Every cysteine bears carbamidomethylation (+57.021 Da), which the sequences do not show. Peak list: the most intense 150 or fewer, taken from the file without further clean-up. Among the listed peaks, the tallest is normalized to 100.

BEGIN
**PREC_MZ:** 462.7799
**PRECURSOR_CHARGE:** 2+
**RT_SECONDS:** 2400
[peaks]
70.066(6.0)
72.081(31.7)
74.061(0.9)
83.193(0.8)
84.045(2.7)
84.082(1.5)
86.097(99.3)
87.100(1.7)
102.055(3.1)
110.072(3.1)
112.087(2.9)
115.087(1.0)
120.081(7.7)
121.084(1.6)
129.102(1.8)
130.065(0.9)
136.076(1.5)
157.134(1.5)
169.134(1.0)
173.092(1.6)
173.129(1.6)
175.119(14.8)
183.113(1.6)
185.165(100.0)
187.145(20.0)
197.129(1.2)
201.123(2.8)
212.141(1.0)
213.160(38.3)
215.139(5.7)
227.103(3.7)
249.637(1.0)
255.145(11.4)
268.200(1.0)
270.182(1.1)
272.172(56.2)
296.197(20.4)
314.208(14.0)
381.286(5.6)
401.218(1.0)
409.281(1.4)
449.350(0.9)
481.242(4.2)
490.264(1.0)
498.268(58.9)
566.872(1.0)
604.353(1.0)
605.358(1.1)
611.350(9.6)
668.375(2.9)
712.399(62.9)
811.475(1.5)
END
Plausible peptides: {"LVTLPEPR": "99%"}
PTMs: none; Chemical formula: C42H73N11O12; Calculated mass: 923.5440 Da; Precursor mass error: +1.3 ppm; Matched intensity: 93%; Backbone bonds with an ion: 7 of 7; Measured neutral mass: 923.545 Da
Matched peaks: [(175.119, "y1"), (272.172, "y2"), (401.218, "y3"), (498.268, "y4"), (249.637, "y4 2+"), (611.350, "y5"), (712.399, "y6"), (811.475, "y7"), (213.160, "b2"), (314.208, "b3"), (255.145, "y2-NH3"), (481.242, "y4-NH3"), (296.197, "b3-H2O"), (409.281, "b4-H2O"), (185.165, "a2"), (173.129, "VT-CO internal"), (183.113, "VT-H2O internal"), (187.145, "TL-CO internal"), (197.129, "TL-H2O internal"), (201.123, "VT internal"), (215.139, "TL internal"), (227.103, "PE internal"), (70.066, "immonium P"), (72.081, "immonium V"), (74.061, "immonium T"), (84.045, "immonium E-H2O"), (86.097, "immonium L/I"), (102.055, "immonium E"), (112.087, "immonium R-NH3"), (87.100, "immonium L/I iso1")]

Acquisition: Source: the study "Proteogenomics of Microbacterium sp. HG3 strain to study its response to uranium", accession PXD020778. Source organism: Microbacterium sp. Proteins were digested with trypsin. Measurements were performed with Q Exactive HF as the instrument.